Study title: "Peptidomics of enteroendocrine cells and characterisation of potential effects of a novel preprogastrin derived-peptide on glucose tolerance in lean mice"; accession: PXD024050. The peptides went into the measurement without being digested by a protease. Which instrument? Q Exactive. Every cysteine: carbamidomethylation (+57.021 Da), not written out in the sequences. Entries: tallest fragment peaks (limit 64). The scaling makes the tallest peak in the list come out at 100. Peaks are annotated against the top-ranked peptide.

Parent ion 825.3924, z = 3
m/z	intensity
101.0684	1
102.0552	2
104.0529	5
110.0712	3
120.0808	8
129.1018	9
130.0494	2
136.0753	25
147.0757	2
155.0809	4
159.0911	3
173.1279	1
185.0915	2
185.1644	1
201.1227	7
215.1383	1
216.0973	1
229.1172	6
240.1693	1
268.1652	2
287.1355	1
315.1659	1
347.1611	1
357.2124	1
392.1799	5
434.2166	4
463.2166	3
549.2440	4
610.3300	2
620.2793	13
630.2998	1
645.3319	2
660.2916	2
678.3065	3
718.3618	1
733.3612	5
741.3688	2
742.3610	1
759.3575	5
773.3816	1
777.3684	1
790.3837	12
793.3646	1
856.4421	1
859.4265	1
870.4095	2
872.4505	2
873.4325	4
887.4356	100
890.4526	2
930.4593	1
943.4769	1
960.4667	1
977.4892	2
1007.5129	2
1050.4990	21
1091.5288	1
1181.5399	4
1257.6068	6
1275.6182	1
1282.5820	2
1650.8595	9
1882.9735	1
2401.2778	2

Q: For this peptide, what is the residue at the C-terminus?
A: Q, that is, glutamine.

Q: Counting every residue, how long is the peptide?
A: It contains 23 residues.

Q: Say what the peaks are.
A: 104.0529: immonium M, 130.0494: y1-NH3, 136.0753: immonium Y, 147.0757: y1, 155.0809: internal PG, 201.1227: a2, 216.0973: internal NT, 229.1172: b2, 268.1652: internal PGI, 287.1355: internal ANT, 315.1659: internal NTV, 357.2124: internal VLSG, 392.1799: b3, 434.2166: y3, 463.2166: b4, 549.2440: y4, 610.3300: internal PGIADR, 620.2793: y5, 660.2916: b6-H2O, 678.3065: b6, 733.3612: y6, 759.3575: b7-H2O, 777.3684: b7, 790.3837: y7, 870.4095: y8-NH3, 872.4505: b8-H2O, 873.4325: b8-NH3, 887.4356: y8, 890.4526: b8, 960.4667: b9-NH3, 977.4892: b9, 1050.4990: y9, 1091.5288: b11, 1181.5399: y10, 1275.6182: b13-H2O, 1282.5820: y11

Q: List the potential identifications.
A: DLYANTVLSGGTTMYPGIADRMQ [99%]

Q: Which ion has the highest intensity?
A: The ion y8 gives the peak at m/z 887.4356; it corresponds to the last 8 residues (PGIADRMQ), charge 1+.

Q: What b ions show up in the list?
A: b2, b3, b4, b6, b7, b8, b9 and b11.

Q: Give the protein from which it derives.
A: Actin, cytoplasmic 2 (Actg1, P63260), residues 292 to 314; it is shared, with other genes numbering 1.